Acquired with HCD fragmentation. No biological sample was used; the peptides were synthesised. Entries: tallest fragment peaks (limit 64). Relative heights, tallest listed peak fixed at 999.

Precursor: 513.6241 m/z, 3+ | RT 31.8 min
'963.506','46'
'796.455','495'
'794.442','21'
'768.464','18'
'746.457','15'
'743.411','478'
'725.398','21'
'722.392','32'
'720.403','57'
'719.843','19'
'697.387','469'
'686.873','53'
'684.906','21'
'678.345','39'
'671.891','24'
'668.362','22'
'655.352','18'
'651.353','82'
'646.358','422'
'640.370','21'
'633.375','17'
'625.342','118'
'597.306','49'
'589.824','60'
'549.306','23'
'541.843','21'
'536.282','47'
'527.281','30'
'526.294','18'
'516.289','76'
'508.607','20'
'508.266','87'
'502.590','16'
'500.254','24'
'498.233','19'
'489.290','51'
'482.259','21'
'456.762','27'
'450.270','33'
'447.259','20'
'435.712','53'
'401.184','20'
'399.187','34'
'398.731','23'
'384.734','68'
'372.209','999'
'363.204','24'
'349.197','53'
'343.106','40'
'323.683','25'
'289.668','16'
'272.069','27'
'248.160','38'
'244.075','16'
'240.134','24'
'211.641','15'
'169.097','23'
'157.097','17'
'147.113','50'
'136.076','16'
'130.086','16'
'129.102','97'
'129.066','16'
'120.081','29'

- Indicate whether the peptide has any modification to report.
  No modification to report.

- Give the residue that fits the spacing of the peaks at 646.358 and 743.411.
  The interval measures 97.053 and matches proline (P), residue mass 97.053.

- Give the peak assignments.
  y1 +K: 147.113
y5: 549.306
y6 +P: 646.358
y6^2: 323.683
y7 +P: 743.411
y7^2: 372.209
y14^2: 720.403
b2 +VG: 157.097
b7: 697.387
b7^2: 349.197
b8 +V: 796.455
b8^2: 398.731
b9^2 +P: 447.259
y1-NH3: 130.086
y7-H2O: 725.398
y7-H2O^2: 363.204
a2: 129.102
a8: 768.464
PSDV internal: 399.187
PTMA internal: 401.184
PTMAV internal: 500.254
PPTMAV internal: 597.306

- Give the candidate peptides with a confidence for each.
  VGLKPSDVPPTMAVK
Probability: 99%
Alternatives: n/a

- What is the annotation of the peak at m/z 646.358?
  The identity of the m/z 646.358 peak is y6: the last 6 residues (PTMAVK), charge 1+.

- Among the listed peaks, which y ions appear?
  y1, y5, y6, y7 and y14.

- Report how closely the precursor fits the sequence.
  Error in ppm: -2.2 (calculated m/z 513.6252).